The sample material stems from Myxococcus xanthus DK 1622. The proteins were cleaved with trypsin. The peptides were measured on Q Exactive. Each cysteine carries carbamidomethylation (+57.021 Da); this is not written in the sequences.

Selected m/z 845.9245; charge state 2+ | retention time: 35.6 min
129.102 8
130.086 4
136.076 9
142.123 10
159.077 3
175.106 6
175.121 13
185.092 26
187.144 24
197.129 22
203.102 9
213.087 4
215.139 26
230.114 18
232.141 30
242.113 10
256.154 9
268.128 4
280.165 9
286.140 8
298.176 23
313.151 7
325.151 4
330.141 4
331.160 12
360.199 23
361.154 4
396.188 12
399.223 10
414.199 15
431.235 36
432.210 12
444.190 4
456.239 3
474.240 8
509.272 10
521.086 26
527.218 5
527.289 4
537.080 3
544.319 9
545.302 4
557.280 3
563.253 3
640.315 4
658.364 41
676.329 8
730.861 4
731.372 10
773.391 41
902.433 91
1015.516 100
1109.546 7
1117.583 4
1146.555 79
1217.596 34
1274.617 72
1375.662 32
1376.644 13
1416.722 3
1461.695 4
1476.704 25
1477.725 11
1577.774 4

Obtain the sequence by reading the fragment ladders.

The precursor's neutral mass is 1689.834 Da, given m/z 845.9245 and charge 2+.

Reading from the C-terminal end, the y series starts at water plus a proton (19.018):
y1 175.121: +156.103 = R
y2 232.141: +57.020 = G
y3 360.199: +128.058 = Q
y4 431.235: +71.036 = A
y5 544.319: +113.084 = L/I
y6 658.364: +114.045 = N
y7 773.391: +115.027 = D
y8 902.433: +129.042 = E
y9 1015.516: +113.083 = L/I
y10 1146.555: +131.039 = M
y11 1217.596: +71.041 = A
y12 1274.617: +57.021 = G
y13 1375.662: +101.045 = T
y14 1476.704: +101.042 = T
Last y -> MH+ (whole peptide): 214.14 = possibly L/I + T

Here is the b series, read from the N-terminus and starting from a proton (1.007):
b2 215.139: +214.132 = possibly L/I + T
b(n) 676.329: +461.190 = an unresolved gap

What the steps support is {214.132}TTGAMLEDNLAQGR; they leave the rest open. Each L may be isoleucine.

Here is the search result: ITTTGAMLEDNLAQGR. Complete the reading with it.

Gap 214.132 -> IT (214.132)
Its calculated mass is 1689.836 Da, and the precursor gives 1689.834.

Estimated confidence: 0.99
Fragment ions: [(159.077, "internal TG"), (175.106, "internal TT-CO"), (175.121, "y1+"), (185.092, "internal TT-H2O"), (187.144, "a2+"), (197.129, "b2-H2O+"), (203.102, "internal TT"), (215.139, "b2+"), (230.114, "internal TGA"), (232.141, "y2+"), (298.176, "b3-H2O+"), (331.160, "internal TTGA"), (360.199, "y3+"), (361.154, "internal TGAM"), (399.223, "b4-H2O+"), (414.199, "internal DNLA"), (431.235, "y4+"), (544.319, "y5+"), (658.364, "y6+"), (676.329, "b7+"), (773.391, "y7+"), (902.433, "y8+"), (1015.516, "y9+"), (1146.555, "y10+"), (1217.596, "y11+"), (1274.617, "y12+"), (1375.662, "y13+"), (1476.704, "y14+"), (1577.774, "y15+")]